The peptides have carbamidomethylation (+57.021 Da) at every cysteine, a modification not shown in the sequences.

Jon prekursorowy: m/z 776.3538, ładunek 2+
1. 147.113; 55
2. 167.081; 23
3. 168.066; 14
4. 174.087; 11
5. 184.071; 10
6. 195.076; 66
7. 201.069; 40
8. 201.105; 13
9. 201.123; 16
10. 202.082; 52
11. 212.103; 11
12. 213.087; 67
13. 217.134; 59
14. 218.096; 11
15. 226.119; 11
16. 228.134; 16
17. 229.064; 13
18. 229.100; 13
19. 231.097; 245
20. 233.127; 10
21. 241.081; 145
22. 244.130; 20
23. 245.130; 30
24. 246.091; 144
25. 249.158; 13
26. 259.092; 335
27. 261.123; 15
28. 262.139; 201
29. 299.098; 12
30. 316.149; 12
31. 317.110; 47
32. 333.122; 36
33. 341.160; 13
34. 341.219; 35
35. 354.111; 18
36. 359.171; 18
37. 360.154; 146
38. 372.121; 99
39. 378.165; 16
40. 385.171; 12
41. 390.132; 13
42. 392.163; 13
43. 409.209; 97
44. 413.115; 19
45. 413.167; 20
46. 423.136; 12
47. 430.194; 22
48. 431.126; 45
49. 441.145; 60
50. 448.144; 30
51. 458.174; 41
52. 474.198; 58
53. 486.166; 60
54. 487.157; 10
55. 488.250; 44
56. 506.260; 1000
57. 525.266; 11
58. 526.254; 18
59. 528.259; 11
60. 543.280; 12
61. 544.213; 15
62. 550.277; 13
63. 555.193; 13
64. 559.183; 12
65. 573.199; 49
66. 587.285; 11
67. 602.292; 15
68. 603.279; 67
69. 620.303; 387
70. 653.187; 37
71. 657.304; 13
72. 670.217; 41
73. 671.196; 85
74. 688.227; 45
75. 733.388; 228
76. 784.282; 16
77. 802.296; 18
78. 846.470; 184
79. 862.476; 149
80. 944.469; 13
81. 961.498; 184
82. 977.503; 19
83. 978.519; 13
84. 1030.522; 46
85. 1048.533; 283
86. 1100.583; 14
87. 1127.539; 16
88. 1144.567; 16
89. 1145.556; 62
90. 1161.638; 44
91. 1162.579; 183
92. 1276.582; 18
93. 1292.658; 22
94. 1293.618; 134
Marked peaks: 147.113 = y1 +K, 262.139 = y2 +D, 409.209 = y3 +F, 506.260 = y4 +P, 620.303 = y5 +N, 733.388 = y6 +L, 846.470 = y7 +L, 961.498 = y8 +D, 1048.533 = y9 +S, 1162.579 = y10 +N, 1293.618 = y11 +M, 259.092 = b2 +EE, 390.132 = b3 +M, 244.130 = y2-H2O, 488.250 = y4-H2O, 602.292 = y5-H2O, 603.279 = y5-NH3, 944.469 = y8-NH3, 1030.522 = y9-H2O, 1144.567 = y10-H2O, 1145.556 = y10-NH3, 1276.582 = y11-NH3, 241.081 = b2-H2O, 372.121 = b3-H2O, 486.166 = b4-H2O, 573.199 = b5-H2O, 688.227 = b6-H2O, 802.296 = b7-NH3, 231.097 = a2, 174.087 = internal NS-CO, 184.071 = internal NS-H2O, 202.082 = internal NS, 212.103 = internal NP, 217.134 = internal PF-CO, 218.096 = internal MN-CO, 228.134 = internal LN, 245.130 = internal PF, 246.091 = internal MN, 299.098 = internal NSD-H2O, 316.149 = internal SDL, 317.110 = internal NSD, 333.122 = internal MNS, 341.219 = internal LLN, 359.171 = internal NPF, 360.154 = internal PFD, 430.194 = internal NSDL, 474.198 = internal NPFD
Sequence: EEMNSDLLNPFDK
Est. probability: 0.99
Other possibilities: none found
Mods: none | Mass error: +0.5 ppm | Matched intensity: 80% | Bond coverage: 11 of 12 | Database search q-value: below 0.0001 | Protein: HD family phosphohydrolase (B9G79_07580, A0A1Z3N7M0) | Residues: 75-87 | Precursor neutral mass: 1550.693 Da | Residues the ladder does not order: none
Probably co-isolated: YPMLADPTFQLTR, charge 2, m/z 776.89; its peaks: 261.123 = b2, 392.163 = b3, 862.476 = y7, 977.503 = y8, 1292.658 = y11

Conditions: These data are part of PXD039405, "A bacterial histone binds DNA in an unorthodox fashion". Recorded for this sample: organism: Bdellovibrio bacteriovorus; material: cells; extract: whole cell extract; method: Q Exactive, HCD, 120 min gradient. Proteolysis was carried out with trypsin. The technique used to fragment the peptides was HCD.